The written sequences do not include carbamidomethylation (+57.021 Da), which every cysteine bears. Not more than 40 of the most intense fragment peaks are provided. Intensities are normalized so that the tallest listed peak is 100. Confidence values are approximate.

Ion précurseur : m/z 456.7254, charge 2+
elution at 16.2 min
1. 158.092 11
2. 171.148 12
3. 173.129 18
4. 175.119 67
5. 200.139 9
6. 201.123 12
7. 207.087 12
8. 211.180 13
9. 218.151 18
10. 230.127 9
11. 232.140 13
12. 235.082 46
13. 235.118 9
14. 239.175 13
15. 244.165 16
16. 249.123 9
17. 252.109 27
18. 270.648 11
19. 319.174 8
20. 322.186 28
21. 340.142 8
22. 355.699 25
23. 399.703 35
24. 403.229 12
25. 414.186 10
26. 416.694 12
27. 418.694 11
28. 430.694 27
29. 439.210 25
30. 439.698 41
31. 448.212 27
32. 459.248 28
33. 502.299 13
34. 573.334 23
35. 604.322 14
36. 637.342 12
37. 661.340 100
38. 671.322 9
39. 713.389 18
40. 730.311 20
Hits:
* NHGRASDR - 0.98
PTMs: none
Elemental formula: C34H57N17O13
Monoisotopic mass: 911.4322 Da
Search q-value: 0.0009
Residues whose order the peaks leave open: A5-D7
Ion assignments: 158.092 -> y1-17; 175.119 -> y1; 235.082 -> b2-17; 252.109 -> b2; 399.703 -> y7^2; 448.212 -> y4; 604.322 -> y5; 661.340 -> y6

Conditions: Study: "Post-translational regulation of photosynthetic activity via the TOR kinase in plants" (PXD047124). Species: Nicotiana benthamiana. Enzyme: trypsin. MS/MS on Q Exactive, fragmentation by HCD.